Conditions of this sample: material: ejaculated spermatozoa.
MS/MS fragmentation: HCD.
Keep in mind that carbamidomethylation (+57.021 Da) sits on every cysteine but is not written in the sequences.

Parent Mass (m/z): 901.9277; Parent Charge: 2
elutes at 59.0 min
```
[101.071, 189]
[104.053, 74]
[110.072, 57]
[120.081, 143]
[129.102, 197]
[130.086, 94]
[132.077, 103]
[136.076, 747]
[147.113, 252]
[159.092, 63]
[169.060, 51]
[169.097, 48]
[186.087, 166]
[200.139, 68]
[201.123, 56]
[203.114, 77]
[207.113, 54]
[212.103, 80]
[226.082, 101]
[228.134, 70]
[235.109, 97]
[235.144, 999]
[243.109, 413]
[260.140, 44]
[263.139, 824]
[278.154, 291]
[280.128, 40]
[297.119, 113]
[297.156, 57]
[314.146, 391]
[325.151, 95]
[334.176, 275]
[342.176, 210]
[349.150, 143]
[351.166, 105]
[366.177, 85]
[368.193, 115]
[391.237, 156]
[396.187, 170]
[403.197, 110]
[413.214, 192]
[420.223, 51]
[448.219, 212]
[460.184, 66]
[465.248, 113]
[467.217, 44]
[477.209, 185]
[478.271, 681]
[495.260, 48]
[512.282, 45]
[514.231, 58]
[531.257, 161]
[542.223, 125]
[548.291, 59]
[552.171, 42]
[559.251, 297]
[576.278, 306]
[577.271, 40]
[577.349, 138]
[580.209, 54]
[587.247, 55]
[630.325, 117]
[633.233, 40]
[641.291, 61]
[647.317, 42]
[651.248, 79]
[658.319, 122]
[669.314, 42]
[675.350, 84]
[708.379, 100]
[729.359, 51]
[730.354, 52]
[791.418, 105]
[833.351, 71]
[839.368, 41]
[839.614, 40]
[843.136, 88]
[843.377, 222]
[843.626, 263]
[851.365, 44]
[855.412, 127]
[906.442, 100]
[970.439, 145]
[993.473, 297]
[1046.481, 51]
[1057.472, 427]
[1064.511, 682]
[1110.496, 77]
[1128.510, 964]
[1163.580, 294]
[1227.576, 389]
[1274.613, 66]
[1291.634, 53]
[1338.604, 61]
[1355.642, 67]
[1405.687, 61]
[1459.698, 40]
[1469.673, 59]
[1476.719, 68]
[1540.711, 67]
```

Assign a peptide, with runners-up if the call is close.
VYANQVASDM[Oxidation]MVSLMK
Assignment confidence: 90%
Close rivals: VYANQVASDMM[Oxidation]VSLMK, 5%
Localization is not certain.

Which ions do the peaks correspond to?
147.113 (y1), 278.154 (y2), 391.237 (y3), 478.271 (y4), 708.379 (y6), 855.412 (y7), 970.439 (y8), 1057.472 (y9), 1128.510 (y10), 1227.576 (y11), 1355.642 (y12), 1469.673 (y13), 1540.711 (y14), 263.139 (b2), 334.176 (b3), 448.219 (b4), 576.278 (b5), 675.350 (b6), 129.102 (y1-H2O), 130.086 (y1-NH3), 260.140 (y2-H2O), 791.418 (y7-CH4SO), 906.442 (y8-CH4SO), 477.209 (y8-NH3 2+), 993.473 (y9-CH4SO), 1064.511 (y10-CH4SO), 1110.496 (y10-H2O), 1163.580 (y11-CH4SO), 1291.634 (y12-CH4SO), 1338.604 (y12-NH3), 669.314 (y12-H2O 2+), 1405.687 (y13-CH4SO), 1476.719 (y14-CH4SO), 559.251 (b5-NH3), 658.319 (b6-NH3), 729.359 (b7-NH3), 235.144 (a2), 420.223 (a4), 186.087 (int. AN), 200.139 (int. QV-CO), 201.123 (int. SL), 207.113 (int. YA-CO), 228.134 (int. QV), 235.109 (int. YA), 243.109 (int. NQ), 314.146 (int. ANQ), 342.176 (int. NQV), 349.150 (int. YAN), 413.214 (int. ANQV), 101.071 (Imm-Q), 104.053 (Imm-M), 136.076 (Imm-Y)